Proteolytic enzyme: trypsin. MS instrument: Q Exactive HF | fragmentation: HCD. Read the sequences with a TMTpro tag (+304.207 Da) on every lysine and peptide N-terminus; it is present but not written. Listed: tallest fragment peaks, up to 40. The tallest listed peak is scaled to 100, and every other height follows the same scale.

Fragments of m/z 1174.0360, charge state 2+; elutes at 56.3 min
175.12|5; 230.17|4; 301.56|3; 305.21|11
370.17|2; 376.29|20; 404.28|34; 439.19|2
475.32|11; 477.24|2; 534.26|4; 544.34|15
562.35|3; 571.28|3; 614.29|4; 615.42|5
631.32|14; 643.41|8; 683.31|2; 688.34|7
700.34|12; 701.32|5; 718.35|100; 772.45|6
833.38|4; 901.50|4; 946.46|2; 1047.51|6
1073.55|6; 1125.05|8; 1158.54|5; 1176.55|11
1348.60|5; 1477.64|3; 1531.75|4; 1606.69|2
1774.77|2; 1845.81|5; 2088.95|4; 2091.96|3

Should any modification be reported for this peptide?
Yes. Modification list: phosphorylation on S3.

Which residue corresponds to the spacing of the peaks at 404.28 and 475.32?
Peak-to-peak difference 71.04; matches alanine (A), residue mass 71.04.

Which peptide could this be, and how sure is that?
  VAS[+79.9663]VEEGDETLDSPGSQSR	99%

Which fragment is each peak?
175.12	y1
305.21	intact tag
370.17	internal PGSQ
376.29	a1
404.28	b1
475.32	b2
477.24	y4
534.26	y5
544.34	b3-H3PO4
614.29	y6-NH3
631.32	y6
643.41	b4-H3PO4
700.34	y7-H2O
701.32	y7-NH3
718.35	y7
772.45	b5-H3PO4
833.38	y8
901.50	b6-H3PO4
946.46	y9
1047.51	y10
1073.55	b8-H3PO4
1125.05	parent-H3PO4(2+)
1158.54	y11-H2O
1176.55	y11
1348.60	y13
1477.64	y14
1531.75	b12-H3PO4
1606.69	y15
1774.77	y17-H3PO4
1845.81	y18-H3PO4

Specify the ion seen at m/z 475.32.
Assignment for m/z 475.32: b2, i.e. the first 2 residues (VA), charge 1+.

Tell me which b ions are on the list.
b1 and b2.

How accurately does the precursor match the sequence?
The calculated m/z comes out at 1174.0347, for an error of +1.1 ppm.

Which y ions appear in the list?
y1, y4, y5, y6, y7, y8, y9, y10, y11, y13, y14 and y15.